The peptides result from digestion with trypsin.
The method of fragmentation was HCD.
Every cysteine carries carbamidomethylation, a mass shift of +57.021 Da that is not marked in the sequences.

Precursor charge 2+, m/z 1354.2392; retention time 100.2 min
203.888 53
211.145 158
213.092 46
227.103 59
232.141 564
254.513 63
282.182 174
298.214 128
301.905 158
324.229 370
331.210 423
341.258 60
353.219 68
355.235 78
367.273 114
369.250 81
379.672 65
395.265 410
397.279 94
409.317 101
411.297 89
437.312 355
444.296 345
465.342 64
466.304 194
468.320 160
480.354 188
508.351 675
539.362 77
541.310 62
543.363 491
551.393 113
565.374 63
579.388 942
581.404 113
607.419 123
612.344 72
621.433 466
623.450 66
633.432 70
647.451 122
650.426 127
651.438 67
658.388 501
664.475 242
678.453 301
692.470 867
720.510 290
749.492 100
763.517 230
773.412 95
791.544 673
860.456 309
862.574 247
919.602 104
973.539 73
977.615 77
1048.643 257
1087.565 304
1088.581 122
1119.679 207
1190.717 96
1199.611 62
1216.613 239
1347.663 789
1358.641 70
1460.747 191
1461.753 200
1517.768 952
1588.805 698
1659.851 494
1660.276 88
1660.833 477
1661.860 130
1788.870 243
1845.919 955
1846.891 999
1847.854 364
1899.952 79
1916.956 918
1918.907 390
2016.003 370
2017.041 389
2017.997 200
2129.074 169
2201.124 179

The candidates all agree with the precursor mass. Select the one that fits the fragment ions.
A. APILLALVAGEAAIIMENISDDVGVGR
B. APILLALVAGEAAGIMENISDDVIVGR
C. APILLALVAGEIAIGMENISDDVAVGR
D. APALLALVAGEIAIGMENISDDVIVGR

B.

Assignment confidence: 0.99
Peaks accounted for:
- 232.141: y2
- 331.210: y3
- 444.296: y4
- 543.363: y5
- 658.388: y6
- 773.412: y7
- 860.456: y8
- 973.539: y9
- 1087.565: y10
- 1216.613: y11
- 1347.663: y12
- 1460.747: y13
- 1517.768: y14
- 1588.805: y15
- 1659.851: y16
- 1788.870: y17
- 1845.919: y18
- 1916.956: y19
- 2016.003: y20
- 2129.074: y21
- 282.182: b3
- 395.265: b4
- 508.351: b5
- 579.388: b6
- 692.470: b7
- 791.544: b8
- 862.574: b9
- 919.602: b10
- 1048.643: b11
- 1119.679: b12
- 1190.717: b13
- 1199.611: y11-NH3
- 367.273: a4
- 480.354: a5
- 551.393: a6
- 664.475: a7
- 211.145: PI internal
- 298.214: LLA internal
- 324.229: PIL internal
- 355.235: ALVA internal
- 369.250: VIVG internal
- 397.279: LALV internal
- 411.297: ILLA internal
- 437.312: PILL internal
- 621.433: PILLAL internal
- 1461.753: y13 iso1